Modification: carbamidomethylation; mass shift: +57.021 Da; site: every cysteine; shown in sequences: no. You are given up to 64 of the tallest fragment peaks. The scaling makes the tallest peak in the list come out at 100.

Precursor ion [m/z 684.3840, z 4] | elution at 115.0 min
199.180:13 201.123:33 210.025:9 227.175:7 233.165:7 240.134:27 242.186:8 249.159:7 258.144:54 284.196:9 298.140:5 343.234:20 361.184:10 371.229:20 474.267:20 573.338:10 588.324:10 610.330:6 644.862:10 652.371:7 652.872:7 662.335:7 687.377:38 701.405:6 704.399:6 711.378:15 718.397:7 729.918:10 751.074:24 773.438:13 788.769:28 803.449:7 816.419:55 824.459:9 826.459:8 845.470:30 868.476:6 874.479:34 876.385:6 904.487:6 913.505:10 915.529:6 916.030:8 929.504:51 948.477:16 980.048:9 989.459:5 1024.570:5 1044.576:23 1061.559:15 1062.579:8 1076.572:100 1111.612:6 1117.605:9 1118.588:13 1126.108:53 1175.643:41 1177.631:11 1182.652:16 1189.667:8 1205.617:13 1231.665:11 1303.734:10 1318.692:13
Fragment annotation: 361.184 [y3], 474.267 [y4], 573.338 [y5], 687.377 [y6], 816.419 [y7], 929.504 [y8], 1076.572 [y9], 1175.643 [y10], 588.324 [y10(2+)], 1303.734 [y11], 652.371 [y11(2+)], 915.529 [y16(2+)], 980.048 [y17(2+)], 1044.576 [y18(2+)], 1126.108 [y19(2+)], 751.074 [y19(3+)], 1182.652 [y20(2+)], 788.769 [y20(3+)], 826.459 [y21(3+)], 845.470 [y22(3+)], 874.479 [y23(3+)], 201.123 [b2], 258.144 [b3], 371.229 [b4], 1318.692 [b12], 1024.570 [b18(2+)], 240.134 [b3-H2O], 343.234 [a4], 199.180 [int(LI-CO)], 227.175 [int(LI)], 242.186 [int(LK)], 284.196 [int(GLI)], 652.872 [y11(2+) M+1], 916.030 [y16(2+) M+1]
What it could be:
* ISGLIYEETRGVLKVFLENVIRDA	high
Modified residues: none; Calculated monoisotopic mass: 2733.5065 Da; Cleavages seen: 18 of 23; Source protein: Histone H4 (H4C1, P62805); Residues: 47-70; Species: Homo sapiens; Measured neutral mass: 2733.507 Da

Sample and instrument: Derived from Homo sapiens. Proteomic comparison of early stage (IA/IB) lung adenocarcinoma tumor tissue with matched adjacent non-malignant lung tissue from current or former smokers, 38 paired samples. Each sample was analysed in triplicate LC-MS/MS runs in randomized blocks; proteins were related to clinicopathological variables and survival. Recorded for this sample: material: lung tissue; clinical group: adjacent non-malignant lung tissue; method: nanoLC-MS/MS, Q Exactive Plus, data-dependent, label-free. The peptide ions were fragmented by HCD.